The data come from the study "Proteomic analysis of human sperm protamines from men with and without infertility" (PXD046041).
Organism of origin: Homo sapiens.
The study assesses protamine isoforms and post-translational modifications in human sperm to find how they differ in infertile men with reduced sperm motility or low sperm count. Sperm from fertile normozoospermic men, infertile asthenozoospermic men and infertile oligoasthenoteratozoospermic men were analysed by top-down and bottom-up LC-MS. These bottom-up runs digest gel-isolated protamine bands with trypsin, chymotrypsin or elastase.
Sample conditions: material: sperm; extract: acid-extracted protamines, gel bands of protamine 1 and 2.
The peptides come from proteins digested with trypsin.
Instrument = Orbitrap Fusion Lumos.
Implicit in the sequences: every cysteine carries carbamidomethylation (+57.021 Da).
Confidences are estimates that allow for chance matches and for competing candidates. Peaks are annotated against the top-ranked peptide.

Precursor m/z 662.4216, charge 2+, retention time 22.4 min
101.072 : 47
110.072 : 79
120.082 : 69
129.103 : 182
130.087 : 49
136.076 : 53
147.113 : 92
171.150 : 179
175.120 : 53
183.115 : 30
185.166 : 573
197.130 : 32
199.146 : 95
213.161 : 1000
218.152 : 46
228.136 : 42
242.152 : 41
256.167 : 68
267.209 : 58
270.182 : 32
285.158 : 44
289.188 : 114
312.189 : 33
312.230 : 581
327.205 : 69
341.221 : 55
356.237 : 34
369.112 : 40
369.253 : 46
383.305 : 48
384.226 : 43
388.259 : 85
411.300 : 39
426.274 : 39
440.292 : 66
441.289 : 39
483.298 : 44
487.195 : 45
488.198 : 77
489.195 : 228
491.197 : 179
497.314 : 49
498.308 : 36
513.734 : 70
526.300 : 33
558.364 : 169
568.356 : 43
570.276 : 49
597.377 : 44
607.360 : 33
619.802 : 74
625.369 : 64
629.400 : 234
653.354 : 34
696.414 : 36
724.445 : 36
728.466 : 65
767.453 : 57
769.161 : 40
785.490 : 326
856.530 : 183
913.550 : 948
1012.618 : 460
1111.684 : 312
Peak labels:
y1: 147.113
y2: 218.152
y3: 289.188
y4: 388.259
y6: 558.364
y7: 629.400
y8: 728.466
y9: 785.490
y10: 856.530
y11: 913.550
y12: 1012.618
y13: 1111.684
b2: 213.161
b3: 312.230
b4: 411.300
y1-H2O: 129.103
y1-NH3: 130.087
a2: 185.166
a4: 383.305
int. VV-CO: 171.150
int. VV: 199.146
int. VGA: 228.136
int. AGL: 242.152
int. VVG: 256.167
int. GLV: 270.182
int. VGAG: 285.158
int. VVGA: 327.205
int. VAGL: 341.221
int. IVVG: 369.253
Best match: VIVVGAGVAGLVAAK (confidence 99%)
Modifications: none | Precursor mass error: +0.1 ppm | Cleavages seen: 12 of 14 | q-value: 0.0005 | Protein: L-amino-acid oxidase (IL4I1, Q96RQ9) | Organism: Homo sapiens | Residues whose order the peaks leave open: V1-I2, G10-L11